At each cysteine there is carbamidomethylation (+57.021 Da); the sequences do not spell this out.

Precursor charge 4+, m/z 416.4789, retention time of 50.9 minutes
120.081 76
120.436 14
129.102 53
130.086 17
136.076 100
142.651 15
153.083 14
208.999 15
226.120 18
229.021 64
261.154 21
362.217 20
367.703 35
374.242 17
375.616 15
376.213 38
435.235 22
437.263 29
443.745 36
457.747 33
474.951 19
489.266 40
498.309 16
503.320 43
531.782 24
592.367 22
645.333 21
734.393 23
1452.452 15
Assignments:
mz,ion
261.154,y2 +NK
374.242,y3 +L
489.266,y4 +D
376.213,b6++
457.747,b7++ +Y
645.333,b10++ +FID
129.102,y1-H2O
130.086,y1-NH3
226.120,b2-H2O
734.393,b6-NH3
367.703,b6-NH3++
120.081,F immonium
136.076,Y immonium
Rank 1: KDRITHYFIDLNK
How sure: probable, 90%
Modified residues: none | Mass error: -1.5 ppm | Matched intensity: 56% | Bonds covered: 5 of 12 | Source protein: Phytanoyl-CoA hydroxylase-interacting protein-like (PHYHIPL, Q96FC7) | Location: 77-89 | Taxon: Homo sapiens | Order taken from the database: K1-H6, F8-I9, N12-K13

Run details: Sample: Homo sapiens. Proteolysis was carried out with Lys-N. Precursors were fragmented using HCD; instrument: Orbitrap Eclipse.